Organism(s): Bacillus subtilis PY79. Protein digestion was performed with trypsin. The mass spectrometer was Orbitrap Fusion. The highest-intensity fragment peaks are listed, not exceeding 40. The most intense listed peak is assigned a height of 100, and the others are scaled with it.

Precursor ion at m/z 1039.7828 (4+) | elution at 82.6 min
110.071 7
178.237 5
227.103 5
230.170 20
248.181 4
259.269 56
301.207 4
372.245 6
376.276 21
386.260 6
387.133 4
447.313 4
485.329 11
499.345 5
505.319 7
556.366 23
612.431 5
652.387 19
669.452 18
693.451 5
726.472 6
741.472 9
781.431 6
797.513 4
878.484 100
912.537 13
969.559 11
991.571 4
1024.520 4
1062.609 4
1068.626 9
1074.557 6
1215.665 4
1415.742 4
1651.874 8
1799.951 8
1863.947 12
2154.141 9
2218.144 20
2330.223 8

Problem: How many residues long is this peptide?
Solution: Its length is 36 residues.

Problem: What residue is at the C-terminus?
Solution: Lysine (K).

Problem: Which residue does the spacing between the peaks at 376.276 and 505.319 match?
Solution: Measured gap 129.043 versus residue mass 129.043: a match to glutamate (E).

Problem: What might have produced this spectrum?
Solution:
1. [+229.1629]-AALAIGADGVM[+15.9949]AEVHPDPSVALSDSAQQM[+15.9949]AIPEFEK[+229.1629], 0.99

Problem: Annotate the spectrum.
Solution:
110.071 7 [imm(H)]
178.237 5 [unassigned]
227.103 5 [int(PE)]
230.170 20 [whole tag]
248.181 4 [unassigned]
259.269 56 [unassigned]
301.207 4 [b1]
372.245 6 [b2]
376.276 21 [y1]
386.260 6 [unassigned]
387.133 4 [unassigned]
447.313 4 [unassigned]
485.329 11 [b3]
499.345 5 [unassigned]
505.319 7 [y2]
556.366 23 [b4]
612.431 5 [unassigned]
652.387 19 [y3]
669.452 18 [b5]
693.451 5 [unassigned]
726.472 6 [b6]
741.472 9 [unassigned]
781.431 6 [y4]
797.513 4 [b7]
878.484 100 [y5]
912.537 13 [b8]
969.559 11 [b9]
991.571 4 [y6]
1024.520 4 [b19++]
1062.609 4 [y7]
1068.626 9 [b10]
1074.557 6 [unassigned]
1215.665 4 [b11]
1415.742 4 [b13]
1651.874 8 [b15]
1799.951 8 [b17-CH4SO]
1863.947 12 [b17]
2154.141 9 [b21-CH4SO]
2218.144 20 [b21]
2330.223 8 [unassigned]

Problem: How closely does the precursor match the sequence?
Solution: Calculated m/z: 1039.7800; error: +2.7 ppm.

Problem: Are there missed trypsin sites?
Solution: No site was missed.

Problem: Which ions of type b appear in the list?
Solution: b1, b2, b3, b4, b5, b6, b7, b8, b9, b10, b11, b13, b15, b17, b19 and b21.